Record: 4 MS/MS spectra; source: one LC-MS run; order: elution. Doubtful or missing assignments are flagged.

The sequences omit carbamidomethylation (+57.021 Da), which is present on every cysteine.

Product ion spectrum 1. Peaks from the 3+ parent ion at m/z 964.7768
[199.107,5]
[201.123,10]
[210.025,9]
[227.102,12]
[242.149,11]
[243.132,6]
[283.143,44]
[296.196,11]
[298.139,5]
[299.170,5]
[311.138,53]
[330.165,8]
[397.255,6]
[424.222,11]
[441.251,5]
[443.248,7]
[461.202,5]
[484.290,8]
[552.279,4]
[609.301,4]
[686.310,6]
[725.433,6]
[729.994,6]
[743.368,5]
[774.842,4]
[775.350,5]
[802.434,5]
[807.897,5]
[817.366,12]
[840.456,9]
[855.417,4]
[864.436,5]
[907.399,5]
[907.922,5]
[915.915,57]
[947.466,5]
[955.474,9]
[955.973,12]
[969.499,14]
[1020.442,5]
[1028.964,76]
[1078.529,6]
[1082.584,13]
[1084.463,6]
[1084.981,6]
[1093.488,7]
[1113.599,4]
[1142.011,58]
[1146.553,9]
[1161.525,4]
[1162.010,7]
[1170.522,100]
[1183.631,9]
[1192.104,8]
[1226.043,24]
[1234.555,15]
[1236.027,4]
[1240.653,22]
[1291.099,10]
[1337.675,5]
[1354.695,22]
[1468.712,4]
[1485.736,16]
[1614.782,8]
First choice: FYLQGPEPEPGQGTEDRFVMYMGSR as its M+1 isotope (confidence 90%)
Interpreted peaks:
y9: 1146.553
y13^2+: 774.842
y16^2+ +PGQ: 915.915
y18^2+ +PE: 1028.964
y19^2+ +E: 1093.488
y20^2+ +P: 1142.011
y21^2+ +G: 1170.522
y22^2+ +Q: 1234.555
y23^2+ +L: 1291.099
b2 +FY: 311.138
b3 +L: 424.222
b4 +Q: 552.279
b5 +G: 609.301
y5-H2O^2+: 298.139
y16-NH3^2+: 907.399
y18-NH3^2+: 1020.442
y19-NH3^2+: 1084.981
y21-H2O^2+: 1161.525
y21-NH3^2+: 1162.010
y22-NH3^2+: 1226.043
a2: 283.143
internal PE-CO: 199.107
internal PE: 227.102
internal LQ: 242.149
internal LQG: 299.170
y13^2+ 13C: 775.350

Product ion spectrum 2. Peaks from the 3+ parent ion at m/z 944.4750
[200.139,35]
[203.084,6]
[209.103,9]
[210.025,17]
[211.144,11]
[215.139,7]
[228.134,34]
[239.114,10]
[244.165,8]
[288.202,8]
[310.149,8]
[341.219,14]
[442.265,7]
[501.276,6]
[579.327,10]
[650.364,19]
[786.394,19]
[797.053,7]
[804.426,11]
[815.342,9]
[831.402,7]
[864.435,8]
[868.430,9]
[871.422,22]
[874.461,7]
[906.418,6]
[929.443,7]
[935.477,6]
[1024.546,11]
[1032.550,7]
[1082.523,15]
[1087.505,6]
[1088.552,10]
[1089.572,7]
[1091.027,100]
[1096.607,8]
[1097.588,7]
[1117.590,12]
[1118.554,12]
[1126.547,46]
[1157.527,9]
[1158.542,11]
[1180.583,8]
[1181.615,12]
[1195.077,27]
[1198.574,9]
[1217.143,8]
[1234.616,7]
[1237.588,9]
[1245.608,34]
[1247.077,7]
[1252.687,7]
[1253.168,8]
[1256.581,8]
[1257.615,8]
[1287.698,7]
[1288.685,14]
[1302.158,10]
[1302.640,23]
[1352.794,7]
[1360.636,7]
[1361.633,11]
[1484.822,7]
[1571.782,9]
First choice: NIITHAPNLDNIELYWNSYNNRR as its M+1 isotope (confidence 90%)
Interpreted peaks:
y13^2+: 871.422
y17^2+: 1091.027
y18^2+ +A: 1126.547
y19^2+ +H: 1195.077
y20^2+ +T: 1245.608
y21^2+ +I: 1302.158
y21^3+: 868.430
b2 +NI: 228.134
b3 +I: 341.219
b4 +T: 442.265
b5 +H: 579.327
b6 +A: 650.364
b10: 1089.572
y7-NH3: 906.418
y17-NH3^2+: 1082.523
a2: 200.139
internal HA: 209.103
internal IT: 215.139
internal TH: 239.114
internal THA: 310.149

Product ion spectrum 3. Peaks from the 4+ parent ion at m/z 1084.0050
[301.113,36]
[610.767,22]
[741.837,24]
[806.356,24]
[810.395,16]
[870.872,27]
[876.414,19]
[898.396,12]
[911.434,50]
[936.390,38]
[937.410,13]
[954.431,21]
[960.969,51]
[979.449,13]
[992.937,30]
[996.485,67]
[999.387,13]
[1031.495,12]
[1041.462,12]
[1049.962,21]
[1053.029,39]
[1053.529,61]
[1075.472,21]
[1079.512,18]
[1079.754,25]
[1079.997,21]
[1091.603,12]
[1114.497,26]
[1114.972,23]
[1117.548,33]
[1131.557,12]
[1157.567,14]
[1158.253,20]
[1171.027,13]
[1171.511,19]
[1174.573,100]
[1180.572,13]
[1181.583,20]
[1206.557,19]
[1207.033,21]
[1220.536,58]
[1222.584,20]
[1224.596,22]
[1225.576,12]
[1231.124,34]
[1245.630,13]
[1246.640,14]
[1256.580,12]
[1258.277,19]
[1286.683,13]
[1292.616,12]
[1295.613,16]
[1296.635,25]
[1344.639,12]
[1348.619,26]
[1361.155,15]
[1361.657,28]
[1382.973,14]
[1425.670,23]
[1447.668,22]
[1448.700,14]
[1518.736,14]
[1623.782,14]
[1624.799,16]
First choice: GQDMETEAHQNKLEEMINELAVAMTAVKHEQEYMEVR as its M+1 isotope (confidence 90%)
Interpreted peaks:
y7: 954.431
y9 +HE: 1220.536
y9^2+: 610.767
y10 +K: 1348.619
y12 +AV: 1518.736
y13^2+ +T: 810.395
y15^2+ +AM: 911.434
y16^2+ +V: 960.969
y17^2+ +A: 996.485
y18^2+ +L: 1053.029
y19^2+ +E: 1117.548
y20^2+ +N: 1174.573
y21^2+ +I: 1231.124
y22^2+ +M: 1296.635
y23^2+ +E: 1361.155
y24^2+ +E: 1425.670
y29^3+: 1157.567
y34^3+: 1344.639
y35^3+ +D: 1382.973
b3 +GQD: 301.113
b9: 999.387
b13^2+: 741.837
b14^2+ +E: 806.356
b15^2+ +E: 870.872
b16^2+ +M: 936.390
b17^2+ +I: 992.937
b18^2+ +N: 1049.962
b19^2+ +E: 1114.497
b20^2+ +L: 1171.027
b21^2+ +A: 1206.557
y7-NH3: 937.410
y21-NH3^2+: 1222.584
precursor-NH3^4+: 1079.512
y18^2+ 13C: 1053.529
precursor-NH3^4+ 13C: 1079.754
precursor-NH3^4+ 13C2: 1079.997
y23^2+ 13C: 1361.657

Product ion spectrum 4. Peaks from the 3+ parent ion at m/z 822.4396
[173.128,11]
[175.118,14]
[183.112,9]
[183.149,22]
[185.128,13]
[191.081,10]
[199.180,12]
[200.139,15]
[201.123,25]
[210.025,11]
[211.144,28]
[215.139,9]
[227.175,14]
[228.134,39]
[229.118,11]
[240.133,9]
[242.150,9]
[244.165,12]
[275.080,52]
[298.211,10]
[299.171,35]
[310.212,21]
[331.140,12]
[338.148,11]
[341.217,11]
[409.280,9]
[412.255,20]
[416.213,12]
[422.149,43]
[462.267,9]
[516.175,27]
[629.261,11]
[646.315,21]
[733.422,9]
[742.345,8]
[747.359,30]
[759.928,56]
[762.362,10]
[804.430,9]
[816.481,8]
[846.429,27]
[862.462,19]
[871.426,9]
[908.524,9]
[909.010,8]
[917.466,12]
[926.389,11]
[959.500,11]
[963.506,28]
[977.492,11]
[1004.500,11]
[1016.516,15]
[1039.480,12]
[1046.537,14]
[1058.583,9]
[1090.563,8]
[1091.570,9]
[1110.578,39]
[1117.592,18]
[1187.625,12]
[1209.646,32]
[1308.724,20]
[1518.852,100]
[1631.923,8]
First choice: NCFLN(+0.98)LAIPIVVFTETTEVRK (confidence 75%); NCFLNLAIPIVVFTETTEVRK as its M+1 isotope (confidence 20%)
Interpreted peaks, taking the likeliest candidate:
y6: 733.422
y7 +E: 862.462
y8 +T: 963.506
y9 +F: 1110.578
y10 +V: 1209.646
y11 +V: 1308.724
y13 +PI: 1518.852
y13^2+: 759.928
y14 +I: 1631.923
y16^2+ +LA: 908.524
b2 +NC: 275.080
b3 +F: 422.149
internal LAI: 298.211
internal PIV: 310.212
internal PIVV: 409.280

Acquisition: The sample material stems from Homo sapiens. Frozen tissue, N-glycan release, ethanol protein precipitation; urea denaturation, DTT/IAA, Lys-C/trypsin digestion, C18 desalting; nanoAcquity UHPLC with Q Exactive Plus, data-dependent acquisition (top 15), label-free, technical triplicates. Sample details: material: lung tissue; clinical group: lung adenocarcinoma tumor; method: nanoLC-MS/MS, Q Exactive Plus, data-dependent, label-free. The enzyme used for digestion was trypsin. Method used for fragmentation: HCD.